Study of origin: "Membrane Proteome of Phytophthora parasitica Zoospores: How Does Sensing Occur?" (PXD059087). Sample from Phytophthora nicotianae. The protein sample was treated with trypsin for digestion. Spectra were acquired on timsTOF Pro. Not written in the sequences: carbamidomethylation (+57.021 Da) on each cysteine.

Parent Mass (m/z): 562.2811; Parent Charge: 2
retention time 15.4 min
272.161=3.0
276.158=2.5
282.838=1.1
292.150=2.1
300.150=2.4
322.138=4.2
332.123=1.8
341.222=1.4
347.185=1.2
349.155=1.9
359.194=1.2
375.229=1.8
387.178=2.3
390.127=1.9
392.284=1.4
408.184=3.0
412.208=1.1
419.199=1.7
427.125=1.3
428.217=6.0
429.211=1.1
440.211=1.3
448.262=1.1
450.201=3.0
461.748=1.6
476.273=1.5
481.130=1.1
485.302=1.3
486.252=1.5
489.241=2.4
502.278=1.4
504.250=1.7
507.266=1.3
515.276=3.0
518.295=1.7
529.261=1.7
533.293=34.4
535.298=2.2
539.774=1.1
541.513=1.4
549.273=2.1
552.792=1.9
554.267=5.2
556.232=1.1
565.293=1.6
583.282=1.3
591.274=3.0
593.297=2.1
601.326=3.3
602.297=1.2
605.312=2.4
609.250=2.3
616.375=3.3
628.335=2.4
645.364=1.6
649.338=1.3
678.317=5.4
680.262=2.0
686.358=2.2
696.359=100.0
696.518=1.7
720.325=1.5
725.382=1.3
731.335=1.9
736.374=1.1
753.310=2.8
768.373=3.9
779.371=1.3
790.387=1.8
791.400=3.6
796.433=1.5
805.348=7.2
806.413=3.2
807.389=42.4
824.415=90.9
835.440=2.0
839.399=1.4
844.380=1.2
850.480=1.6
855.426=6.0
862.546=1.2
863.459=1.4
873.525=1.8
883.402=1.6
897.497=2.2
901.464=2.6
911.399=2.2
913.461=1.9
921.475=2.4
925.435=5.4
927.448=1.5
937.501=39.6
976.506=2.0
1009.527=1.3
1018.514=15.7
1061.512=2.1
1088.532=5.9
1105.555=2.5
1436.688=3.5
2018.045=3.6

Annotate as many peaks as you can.
- y2, 276.158
- y3, 375.229
- y4, 476.273
- y5, 533.293
- y6, 696.359
- y7, 824.415
- y8, 937.501
- b3, 300.150
- b4, 428.217
- b5, 591.274
- y5-H2O, 515.276
- y7-H2O, 806.413
- y7-NH3, 807.389
- b7-H2O, 731.335
- a3, 272.161
- internal-YGT, 322.138
- internal-QYGT, 450.201

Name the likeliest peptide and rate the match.
1) DALQYGTVEK 90%

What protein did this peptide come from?
Dynein-1, subspecies f (L914_13815, W2KQW1), residues 88 to 97.

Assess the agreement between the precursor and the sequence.
Theory gives m/z 562.2851; the error is then -7.2 ppm.

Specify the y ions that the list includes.
y2, y3, y4, y5, y6, y7 and y8.